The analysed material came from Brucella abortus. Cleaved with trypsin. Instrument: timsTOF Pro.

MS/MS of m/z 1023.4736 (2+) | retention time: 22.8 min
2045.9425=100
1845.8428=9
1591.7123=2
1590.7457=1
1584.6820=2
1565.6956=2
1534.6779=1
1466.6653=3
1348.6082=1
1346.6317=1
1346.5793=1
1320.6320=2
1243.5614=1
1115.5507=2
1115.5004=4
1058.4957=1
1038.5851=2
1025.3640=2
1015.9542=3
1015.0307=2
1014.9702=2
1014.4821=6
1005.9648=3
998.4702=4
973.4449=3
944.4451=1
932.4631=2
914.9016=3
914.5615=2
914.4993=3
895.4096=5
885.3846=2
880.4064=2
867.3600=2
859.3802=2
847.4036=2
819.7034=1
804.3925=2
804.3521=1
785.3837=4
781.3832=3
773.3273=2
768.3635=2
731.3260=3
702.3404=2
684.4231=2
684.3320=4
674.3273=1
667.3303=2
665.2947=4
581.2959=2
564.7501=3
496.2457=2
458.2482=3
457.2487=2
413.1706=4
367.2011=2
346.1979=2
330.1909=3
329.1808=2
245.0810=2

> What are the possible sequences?
  TVGAQGSTTQGNYAEDVYGK (confidence 99%)

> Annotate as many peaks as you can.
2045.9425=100 n/a
1845.8428=9 y18
1591.7123=2 n/a
1590.7457=1 n/a
1584.6820=2 n/a
1565.6956=2 n/a
1534.6779=1 n/a
1466.6653=3 n/a
1348.6082=1 n/a
1346.6317=1 n/a
1346.5793=1 n/a
1320.6320=2 n/a
1243.5614=1 y11
1115.5507=2 n/a
1115.5004=4 y10
1058.4957=1 y9
1038.5851=2 n/a
1025.3640=2 n/a
1015.9542=3 n/a
1015.0307=2 n/a
1014.9702=2 precursor-NH3^2
1014.4821=6 precursor-H2O^2
1005.9648=3 n/a
998.4702=4 n/a
973.4449=3 n/a
944.4451=1 y8
932.4631=2 n/a
914.9016=3 y18-NH3^2
914.5615=2 n/a
914.4993=3 n/a
895.4096=5 n/a
885.3846=2 n/a
880.4064=2 n/a
867.3600=2 n/a
859.3802=2 y16^2
847.4036=2 n/a
819.7034=1 n/a
804.3925=2 n/a
804.3521=1 n/a
785.3837=4 b9-H2O
781.3832=3 y7
773.3273=2 n/a
768.3635=2 n/a
731.3260=3 n/a
702.3404=2 b8
684.4231=2 n/a
684.3320=4 b8-H2O
674.3273=1 n/a
667.3303=2 n/a
665.2947=4 n/a
581.2959=2 y5
564.7501=3 n/a
496.2457=2 b6-H2O
458.2482=3 n/a
457.2487=2 b5
413.1706=4 n/a
367.2011=2 y3
346.1979=2 n/a
330.1909=3 n/a
329.1808=2 b4
245.0810=2 n/a

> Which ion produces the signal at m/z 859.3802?
m/z 859.3802 is due to y16^2, that is, the last 16 residues (QGSTTQGNYAEDVYGK), charge 2+.

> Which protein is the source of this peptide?
Amino acid ABC transporter, periplasmic amino acid-binding protein (BruAb2_0595, Q578C6), residues 135 to 154.

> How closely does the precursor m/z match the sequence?
Referenced to the computed m/z of 1023.4742, the error is -0.6 ppm.

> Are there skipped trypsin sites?
There are none.